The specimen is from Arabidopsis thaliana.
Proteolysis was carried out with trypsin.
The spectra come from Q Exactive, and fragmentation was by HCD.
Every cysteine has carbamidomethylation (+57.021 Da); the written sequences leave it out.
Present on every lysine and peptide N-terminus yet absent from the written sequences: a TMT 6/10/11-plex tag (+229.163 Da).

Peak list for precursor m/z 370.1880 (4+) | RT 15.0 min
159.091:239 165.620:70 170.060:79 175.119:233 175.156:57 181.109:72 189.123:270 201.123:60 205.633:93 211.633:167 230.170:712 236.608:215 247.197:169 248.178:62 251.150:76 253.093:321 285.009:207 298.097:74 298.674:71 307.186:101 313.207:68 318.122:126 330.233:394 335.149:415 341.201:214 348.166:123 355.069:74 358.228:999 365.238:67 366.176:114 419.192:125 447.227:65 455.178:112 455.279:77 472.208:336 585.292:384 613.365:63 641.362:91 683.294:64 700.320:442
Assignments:
* 175.119 = y1 +R
* 335.149 = y2 +C
* 472.208 = y3 +H
* 236.608 = y3^2
* 585.292 = y4 +L
* 700.320 = y5 +D
* 419.192 = y6^2 +H
* 358.228 = b1 +Q
* 455.279 = b2 +P
* 641.362 = b3 +W
* 447.227 = b5^2 +HD
* 318.122 = y2-NH3
* 455.178 = y3-NH3
* 683.294 = y5-NH3
* 330.233 = a1
* 613.365 = a3
* 251.150 = internal LH
* 253.093 = internal HD
* 298.097 = internal HC
* 366.176 = internal HDL
* 159.091 = imm W
* 230.170 = tag ion
Top candidate: QPWHDLHCR (secure)
Mods: only the fixed ones; Molecular formula: C62[13C]4H97N20[15N]O16S; Calculated monoisotopic mass: 1476.7247 Da; Precursor error: -1.2 ppm; Matched intensity: 74%; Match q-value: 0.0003; Precursor neutral mass: 1476.723 Da; Residues whose order the peaks leave open: none